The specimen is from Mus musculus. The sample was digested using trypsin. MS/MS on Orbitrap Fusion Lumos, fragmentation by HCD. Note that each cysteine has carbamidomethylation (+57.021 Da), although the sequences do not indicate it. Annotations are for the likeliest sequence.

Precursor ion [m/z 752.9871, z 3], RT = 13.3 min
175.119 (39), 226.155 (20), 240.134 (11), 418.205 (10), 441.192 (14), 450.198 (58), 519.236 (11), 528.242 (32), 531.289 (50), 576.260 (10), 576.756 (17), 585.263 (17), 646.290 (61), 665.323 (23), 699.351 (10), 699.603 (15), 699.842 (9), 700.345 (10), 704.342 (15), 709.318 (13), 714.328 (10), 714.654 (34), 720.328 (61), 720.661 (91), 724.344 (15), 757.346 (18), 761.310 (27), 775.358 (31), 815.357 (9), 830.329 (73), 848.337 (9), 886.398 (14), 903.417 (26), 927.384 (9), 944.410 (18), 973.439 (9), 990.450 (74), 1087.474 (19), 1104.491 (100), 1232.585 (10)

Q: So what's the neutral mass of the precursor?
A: A neutral mass of 2255.939 Da follows from (m/z − 1.00728) × 3.

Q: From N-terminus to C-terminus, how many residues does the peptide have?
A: 19 residues.

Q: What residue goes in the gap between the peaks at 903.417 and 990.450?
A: It works out to 87.033, which fits serine (S) (residue mass 87.032).

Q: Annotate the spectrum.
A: 1104.491 = y9, 720.661 = precursor-H3PO4^3 13C, 990.450 = y8, 830.329 = b8-H3PO4, 720.328 = precursor-H3PO4^3, 531.289 = y4, 175.119 = y1, 528.242 = b10-H3PO4^2, 775.358 = y6, 761.310 = b7, 903.417 = y7, 665.323 = y11^2, 226.155 = int(PK), 1087.474 = y9-NH3, 757.346 = y6-H2O, 585.263 = b11-H3PO4^2, 886.398 = y7-NH3, 1232.585 = y10, 418.205 = y3, 927.384 = b9-H3PO4

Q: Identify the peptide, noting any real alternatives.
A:
* TDRGTDDS[Phospho]PKNSQEDLQDR [99%]

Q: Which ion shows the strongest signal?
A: That's y9 at m/z 1104.491, in other words the last 9 residues (NSQEDLQDR), charge 1+.

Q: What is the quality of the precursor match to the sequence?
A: The mass error is +4.6 ppm, as the calculated m/z is 752.9837.

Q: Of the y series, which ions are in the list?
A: y1, y3, y4, y6, y7, y8, y9, y10 and y11.

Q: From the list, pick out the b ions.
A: b7.